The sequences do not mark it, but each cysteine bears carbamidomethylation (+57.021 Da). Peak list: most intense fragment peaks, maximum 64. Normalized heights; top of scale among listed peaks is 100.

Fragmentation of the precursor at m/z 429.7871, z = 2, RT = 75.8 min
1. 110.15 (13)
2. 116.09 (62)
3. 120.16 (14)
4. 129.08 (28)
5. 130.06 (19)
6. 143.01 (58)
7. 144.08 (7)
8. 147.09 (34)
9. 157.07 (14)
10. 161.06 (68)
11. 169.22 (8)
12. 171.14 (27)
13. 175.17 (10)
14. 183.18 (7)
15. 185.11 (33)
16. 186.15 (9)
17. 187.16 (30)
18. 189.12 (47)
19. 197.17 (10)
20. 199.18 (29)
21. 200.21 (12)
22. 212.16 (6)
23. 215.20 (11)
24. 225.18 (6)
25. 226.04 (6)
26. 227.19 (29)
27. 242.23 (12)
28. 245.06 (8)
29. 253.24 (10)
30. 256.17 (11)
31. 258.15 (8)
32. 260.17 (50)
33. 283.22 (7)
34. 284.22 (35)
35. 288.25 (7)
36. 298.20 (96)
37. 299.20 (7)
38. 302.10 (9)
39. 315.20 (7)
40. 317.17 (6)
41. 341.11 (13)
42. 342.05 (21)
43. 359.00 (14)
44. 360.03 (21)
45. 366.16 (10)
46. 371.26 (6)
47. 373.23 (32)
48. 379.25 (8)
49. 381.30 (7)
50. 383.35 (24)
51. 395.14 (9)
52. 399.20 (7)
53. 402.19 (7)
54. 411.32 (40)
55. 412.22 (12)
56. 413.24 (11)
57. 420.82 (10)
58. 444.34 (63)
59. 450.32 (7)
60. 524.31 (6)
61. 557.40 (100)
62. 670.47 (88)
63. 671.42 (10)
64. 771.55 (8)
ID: STLLALLK
Conf.: 0.99
Calculated mass: 857.5586 Da; Precursor error: +1.2 ppm; Cleavages seen: 7 of 7; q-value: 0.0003; Order taken from the database: none
Peaks accounted for: 147.09 is y1, 260.17 is y2, 373.23 is y3, 444.34 is y4, 557.40 is y5, 670.47 is y6, 771.55 is y7, 189.12 is b2, 302.10 is b3, 129.08 is y1-H2O, 242.23 is y2-H2O, 171.14 is b2-H2O, 284.22 is b3-H2O, 161.06 is a2, 420.82 is p-H2O^2, 671.42 is y6 iso1

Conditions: Species of origin: Salmonella phage SPN3US. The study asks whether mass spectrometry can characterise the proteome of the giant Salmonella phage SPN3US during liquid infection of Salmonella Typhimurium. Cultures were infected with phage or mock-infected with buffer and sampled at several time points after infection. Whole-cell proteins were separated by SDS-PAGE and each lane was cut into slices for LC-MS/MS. Conditions of this sample: material: cells; medium: M9CA medium with glucose. Proteolysis: trypsin. Acquisition was done on Orbitrap Fusion Lumos. Expect fragment mass errors of up to 0.5 m/z.